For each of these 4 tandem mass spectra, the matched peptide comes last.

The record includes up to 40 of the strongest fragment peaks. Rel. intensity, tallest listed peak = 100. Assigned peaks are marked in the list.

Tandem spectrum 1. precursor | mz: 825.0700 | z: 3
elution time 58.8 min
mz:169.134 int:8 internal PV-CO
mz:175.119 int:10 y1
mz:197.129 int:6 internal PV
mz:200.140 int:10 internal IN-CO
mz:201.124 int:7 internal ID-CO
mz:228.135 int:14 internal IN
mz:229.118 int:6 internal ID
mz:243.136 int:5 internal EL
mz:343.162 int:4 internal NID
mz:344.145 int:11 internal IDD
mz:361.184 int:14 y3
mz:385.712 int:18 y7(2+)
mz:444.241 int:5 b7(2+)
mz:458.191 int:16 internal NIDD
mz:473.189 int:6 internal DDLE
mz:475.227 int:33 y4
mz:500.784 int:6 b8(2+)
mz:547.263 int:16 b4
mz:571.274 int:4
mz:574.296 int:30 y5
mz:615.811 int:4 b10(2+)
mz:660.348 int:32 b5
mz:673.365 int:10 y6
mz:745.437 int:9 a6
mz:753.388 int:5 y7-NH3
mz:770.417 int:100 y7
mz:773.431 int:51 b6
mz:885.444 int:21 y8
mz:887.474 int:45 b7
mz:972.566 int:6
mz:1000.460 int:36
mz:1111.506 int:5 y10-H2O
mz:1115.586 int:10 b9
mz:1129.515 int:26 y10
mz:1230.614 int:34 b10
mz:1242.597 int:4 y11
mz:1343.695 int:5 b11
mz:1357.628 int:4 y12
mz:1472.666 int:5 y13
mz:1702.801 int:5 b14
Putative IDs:
  NRFELINIDDLEDDPVVNGER picked at isotope +1: 0.90

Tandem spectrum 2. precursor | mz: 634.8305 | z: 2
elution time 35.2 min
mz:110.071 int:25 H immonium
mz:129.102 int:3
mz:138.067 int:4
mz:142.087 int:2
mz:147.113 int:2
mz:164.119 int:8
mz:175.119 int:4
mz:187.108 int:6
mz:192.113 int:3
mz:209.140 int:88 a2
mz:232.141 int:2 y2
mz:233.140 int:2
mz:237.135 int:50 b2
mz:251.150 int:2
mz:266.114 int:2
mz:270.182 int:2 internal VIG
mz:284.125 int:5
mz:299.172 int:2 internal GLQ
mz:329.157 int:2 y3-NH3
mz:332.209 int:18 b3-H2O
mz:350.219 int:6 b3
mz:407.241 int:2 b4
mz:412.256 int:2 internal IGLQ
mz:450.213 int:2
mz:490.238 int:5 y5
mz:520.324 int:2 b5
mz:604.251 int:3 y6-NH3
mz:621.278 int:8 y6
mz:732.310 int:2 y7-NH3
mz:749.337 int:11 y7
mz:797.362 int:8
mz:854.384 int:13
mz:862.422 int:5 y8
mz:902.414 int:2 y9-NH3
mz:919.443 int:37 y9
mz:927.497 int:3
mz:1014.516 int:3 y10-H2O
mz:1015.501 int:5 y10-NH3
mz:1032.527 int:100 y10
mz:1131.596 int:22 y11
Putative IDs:
  HVIGLQMGSNRG: 0.99

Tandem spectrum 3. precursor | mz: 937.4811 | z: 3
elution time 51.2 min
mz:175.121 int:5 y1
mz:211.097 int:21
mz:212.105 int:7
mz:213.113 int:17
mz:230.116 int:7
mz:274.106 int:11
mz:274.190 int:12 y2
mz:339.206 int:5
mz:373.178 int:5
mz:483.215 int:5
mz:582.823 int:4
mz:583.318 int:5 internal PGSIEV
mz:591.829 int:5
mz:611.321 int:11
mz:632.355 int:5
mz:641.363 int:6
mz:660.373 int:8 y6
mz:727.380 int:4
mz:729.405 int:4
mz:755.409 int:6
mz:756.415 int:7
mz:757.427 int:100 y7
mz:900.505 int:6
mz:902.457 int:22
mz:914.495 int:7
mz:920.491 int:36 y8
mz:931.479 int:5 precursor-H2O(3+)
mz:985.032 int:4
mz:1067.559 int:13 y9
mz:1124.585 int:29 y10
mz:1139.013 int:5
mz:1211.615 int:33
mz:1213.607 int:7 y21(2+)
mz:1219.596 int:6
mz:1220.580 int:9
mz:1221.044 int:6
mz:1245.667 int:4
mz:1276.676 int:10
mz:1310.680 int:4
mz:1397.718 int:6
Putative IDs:
  [+42.0106]-QTLQHHNLLVC[+57.0215]SVNGFYPGSIEVR: 0.90

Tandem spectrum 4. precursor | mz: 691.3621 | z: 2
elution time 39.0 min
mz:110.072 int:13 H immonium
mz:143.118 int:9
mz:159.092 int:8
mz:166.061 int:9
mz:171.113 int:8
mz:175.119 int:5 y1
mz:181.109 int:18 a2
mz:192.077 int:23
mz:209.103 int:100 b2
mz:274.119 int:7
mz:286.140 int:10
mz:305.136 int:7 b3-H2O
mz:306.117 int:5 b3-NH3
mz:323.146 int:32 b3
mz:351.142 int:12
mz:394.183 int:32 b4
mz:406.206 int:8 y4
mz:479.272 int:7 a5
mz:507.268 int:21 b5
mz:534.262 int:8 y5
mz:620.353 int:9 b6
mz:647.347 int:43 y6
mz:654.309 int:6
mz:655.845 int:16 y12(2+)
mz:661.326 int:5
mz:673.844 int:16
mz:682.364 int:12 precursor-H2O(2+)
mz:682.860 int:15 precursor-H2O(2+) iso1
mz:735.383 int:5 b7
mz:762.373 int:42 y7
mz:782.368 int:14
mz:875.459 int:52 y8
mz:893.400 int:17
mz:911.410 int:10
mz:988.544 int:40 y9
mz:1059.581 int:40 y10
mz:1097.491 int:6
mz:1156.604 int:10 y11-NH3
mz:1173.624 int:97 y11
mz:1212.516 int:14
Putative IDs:
  AHNALLDIQSSGR: 0.99

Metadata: organism=Homo sapiens. The fragments were produced by HCD.